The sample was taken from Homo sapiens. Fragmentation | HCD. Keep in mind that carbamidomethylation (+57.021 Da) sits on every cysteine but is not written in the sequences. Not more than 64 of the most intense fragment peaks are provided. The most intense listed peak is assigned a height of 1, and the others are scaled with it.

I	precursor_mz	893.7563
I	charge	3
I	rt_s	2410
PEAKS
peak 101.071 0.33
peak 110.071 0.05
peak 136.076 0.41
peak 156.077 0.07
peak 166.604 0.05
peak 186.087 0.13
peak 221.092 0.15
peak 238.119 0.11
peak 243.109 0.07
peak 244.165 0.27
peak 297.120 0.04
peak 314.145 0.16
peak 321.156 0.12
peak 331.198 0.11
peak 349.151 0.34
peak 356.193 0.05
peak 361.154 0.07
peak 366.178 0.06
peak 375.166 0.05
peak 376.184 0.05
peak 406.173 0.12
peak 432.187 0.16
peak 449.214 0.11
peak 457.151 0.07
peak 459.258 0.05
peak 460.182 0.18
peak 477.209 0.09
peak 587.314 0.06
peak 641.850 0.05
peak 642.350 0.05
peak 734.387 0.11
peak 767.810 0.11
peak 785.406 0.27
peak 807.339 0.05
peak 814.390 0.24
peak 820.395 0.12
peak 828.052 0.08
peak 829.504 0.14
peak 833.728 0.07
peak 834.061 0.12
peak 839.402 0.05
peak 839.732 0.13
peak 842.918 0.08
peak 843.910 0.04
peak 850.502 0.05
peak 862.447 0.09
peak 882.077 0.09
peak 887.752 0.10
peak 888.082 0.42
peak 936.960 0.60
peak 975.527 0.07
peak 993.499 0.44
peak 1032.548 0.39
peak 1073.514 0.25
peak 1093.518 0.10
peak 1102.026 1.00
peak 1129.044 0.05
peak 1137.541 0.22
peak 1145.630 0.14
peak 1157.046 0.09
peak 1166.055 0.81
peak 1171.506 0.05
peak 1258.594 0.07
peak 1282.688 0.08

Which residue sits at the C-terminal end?
Lysine [K].

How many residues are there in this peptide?
25 residues long.

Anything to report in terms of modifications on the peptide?
None to report.

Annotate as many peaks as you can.
244.165 (y2), 331.198 (y3), 459.258 (y4), 587.314 (y5), 734.387 (y6), 862.447 (y7), 975.527 (y8), 1032.548 (y9), 1145.630 (y10), 1282.688 (y11), 641.850 (y11 2+), 785.406 (y14 2+), 842.918 (y15 2+), 936.960 (y17 2+), 993.499 (y18 2+), 1073.514 (y19 2+), 1102.026 (y20 2+), 1137.541 (y21 2+), 1166.055 (y22 2+), 820.395 (y23 3+), 1258.594 (y24 2+), 839.402 (y24 3+), 221.092 (b2), 349.151 (b3), 406.173 (b4), 477.209 (b5), 807.339 (b8), 767.810 (b15 2+), 1093.518 (y20-NH3 2+), 1157.046 (y22-H2O 2+), 460.182 (b5-NH3), 321.156 (a3), 449.214 (a5), 887.752 (prec-H2O 3+), 888.082 (prec-NH3 3+), 186.087 (GQ internal), 243.109 (GQG internal), 314.145 (GQGA internal), 361.154 (CLS internal), 101.071 (imm Q), 110.071 (imm H), 136.076 (imm Y), 642.350 (y11 2+ isotope), 839.732 (y24 3+ isotope)

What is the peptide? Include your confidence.
YGQGAGCLSTDTGEHLGLQFQQSPK (prob. 99%)